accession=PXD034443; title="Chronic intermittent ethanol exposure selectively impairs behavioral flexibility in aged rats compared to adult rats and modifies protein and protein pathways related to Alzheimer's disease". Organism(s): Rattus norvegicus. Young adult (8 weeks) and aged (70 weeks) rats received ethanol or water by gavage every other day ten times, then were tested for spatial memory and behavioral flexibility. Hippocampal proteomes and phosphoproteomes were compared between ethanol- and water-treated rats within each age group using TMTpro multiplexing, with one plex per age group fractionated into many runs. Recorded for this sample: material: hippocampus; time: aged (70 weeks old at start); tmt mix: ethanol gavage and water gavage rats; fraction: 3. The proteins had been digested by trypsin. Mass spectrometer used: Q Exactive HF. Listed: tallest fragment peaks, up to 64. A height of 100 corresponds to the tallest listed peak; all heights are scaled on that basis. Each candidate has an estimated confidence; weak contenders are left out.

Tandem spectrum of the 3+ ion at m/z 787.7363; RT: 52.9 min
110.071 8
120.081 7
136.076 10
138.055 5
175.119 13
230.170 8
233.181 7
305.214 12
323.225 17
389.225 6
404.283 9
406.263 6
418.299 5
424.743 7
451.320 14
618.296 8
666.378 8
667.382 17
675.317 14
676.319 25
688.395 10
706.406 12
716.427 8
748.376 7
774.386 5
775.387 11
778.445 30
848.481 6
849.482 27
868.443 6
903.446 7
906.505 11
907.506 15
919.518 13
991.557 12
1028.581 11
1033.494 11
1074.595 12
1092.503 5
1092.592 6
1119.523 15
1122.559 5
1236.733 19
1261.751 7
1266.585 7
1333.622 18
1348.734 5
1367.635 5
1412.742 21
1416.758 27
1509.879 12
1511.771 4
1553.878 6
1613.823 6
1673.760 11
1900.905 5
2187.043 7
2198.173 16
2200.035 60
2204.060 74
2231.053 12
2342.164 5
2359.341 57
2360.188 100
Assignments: 175.119 -> y1 +R, 748.376 -> y6, 1333.622 -> y11, 1673.760 -> y14 +PQD, 1028.581 -> b6, 1613.823 -> b11, 136.076 -> imm. Y, 305.214 -> cleaved tag
Peptide: [TMTpro]-NLRPQDYASYTC[Carbamidomethyl]QVSVR
Est. probability: 90%
Other candidates: nothing close
Molecular formula: C95[13C]7H162N28[15N]2O32S | Calculated monoisotopic mass: 2360.1868 Da | Precursor error: +0.1 ppm | Share of listed intensity explained: 9% | Bond coverage: 4 of 16 | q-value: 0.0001 | Precursor neutral mass: 2360.187 Da